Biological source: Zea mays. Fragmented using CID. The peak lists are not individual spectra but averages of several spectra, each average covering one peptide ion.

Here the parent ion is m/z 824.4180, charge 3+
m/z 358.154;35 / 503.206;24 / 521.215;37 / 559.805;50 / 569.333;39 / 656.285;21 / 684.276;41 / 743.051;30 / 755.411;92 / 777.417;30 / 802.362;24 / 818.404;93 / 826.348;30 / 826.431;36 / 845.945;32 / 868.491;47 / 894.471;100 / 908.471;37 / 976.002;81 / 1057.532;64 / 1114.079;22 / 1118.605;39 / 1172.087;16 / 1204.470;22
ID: EDLYYPHPFVQDVLWATLHK, highly likely, 90%
Modifications: none
Molecular formula: C119H167N27O31
Calculated mass: 2470.2321 Da
Intensity explained: 78%
Cleavages seen: 9 of 19
Matched peaks:
m/z 358.154;35 [b(3)] / 503.206;24 [b(4)-H2O] / 521.215;37 [b(4)] / 559.805;50 [unassigned] / 569.333;39 [y(5)] / 656.285;21 [a(5)] / 684.276;41 [b(5)] / 743.051;30 [y(18)+++] / 755.411;92 [y(6)] / 777.417;30 [y(13)++] / 802.362;24 [b(13)++] / 818.404;93 [precursor-H2O+++] / 826.348;30 [unassigned] / 826.431;36 [unassigned] / 845.945;32 [y(14)++] / 868.491;47 [y(7)] / 894.471;100 [y(15)++] / 908.471;37 [unassigned] / 976.002;81 [y(16)++] / 1057.532;64 [y(17)++] / 1114.079;22 [y(18)++] / 1118.605;39 [unassigned] / 1172.087;16 [unassigned] / 1204.470;22 [unassigned]